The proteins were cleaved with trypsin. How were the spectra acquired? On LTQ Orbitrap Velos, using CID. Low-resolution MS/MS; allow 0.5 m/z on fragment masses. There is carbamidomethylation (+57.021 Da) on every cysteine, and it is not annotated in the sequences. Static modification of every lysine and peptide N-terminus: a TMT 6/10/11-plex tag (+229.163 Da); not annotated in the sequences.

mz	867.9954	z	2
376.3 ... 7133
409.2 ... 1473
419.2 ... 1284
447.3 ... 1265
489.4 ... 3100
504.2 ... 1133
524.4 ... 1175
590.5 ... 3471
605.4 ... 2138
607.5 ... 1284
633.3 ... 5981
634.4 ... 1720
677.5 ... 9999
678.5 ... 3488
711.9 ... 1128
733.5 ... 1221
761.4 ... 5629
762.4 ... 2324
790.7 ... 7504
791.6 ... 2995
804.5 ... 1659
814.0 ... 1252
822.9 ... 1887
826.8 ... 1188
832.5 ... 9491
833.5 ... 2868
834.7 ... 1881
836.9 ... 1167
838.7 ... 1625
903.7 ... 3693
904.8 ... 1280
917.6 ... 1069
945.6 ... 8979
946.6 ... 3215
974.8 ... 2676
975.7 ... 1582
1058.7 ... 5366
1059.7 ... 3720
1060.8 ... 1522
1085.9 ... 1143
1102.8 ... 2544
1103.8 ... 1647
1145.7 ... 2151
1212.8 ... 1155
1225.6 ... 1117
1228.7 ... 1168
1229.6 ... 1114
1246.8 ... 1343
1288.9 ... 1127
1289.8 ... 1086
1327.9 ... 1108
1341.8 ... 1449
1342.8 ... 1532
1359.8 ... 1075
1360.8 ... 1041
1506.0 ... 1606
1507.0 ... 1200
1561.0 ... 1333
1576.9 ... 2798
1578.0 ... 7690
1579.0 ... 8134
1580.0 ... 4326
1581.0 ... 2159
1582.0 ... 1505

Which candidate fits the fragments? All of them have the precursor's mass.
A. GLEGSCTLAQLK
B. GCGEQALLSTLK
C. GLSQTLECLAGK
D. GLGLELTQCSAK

B, sequence GCGEQALLSTLK.

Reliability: 0.99
Peak annotations:
y1 376.3
y2 489.4
y3 590.5
y4 677.5
y5 790.7
y6 903.7
y7 974.8
y8 1102.8
y10 1288.9
b2 447.3
b3 504.2
b4 633.3
b5 761.4
b6 832.5
b7 945.6
b8 1058.7
b9 1145.7
b10 1246.8
b11 1359.8
b10-H2O 1228.7
b11-H2O 1341.8
b11-NH3 1342.8
a2 419.2
a4 605.4
a5 733.5
a6 804.5
a7 917.6
b4 13C 634.4
y4 13C 678.5
b5 13C 762.4
y5 13C 791.6
b6 13C 833.5
y6 13C 904.8
b7 13C 946.6
y7 13C 975.7
b8 13C 1059.7
y8 13C 1103.8
b10-H2O 13C 1229.6
y10 13C 1289.8
b11 13C 1360.8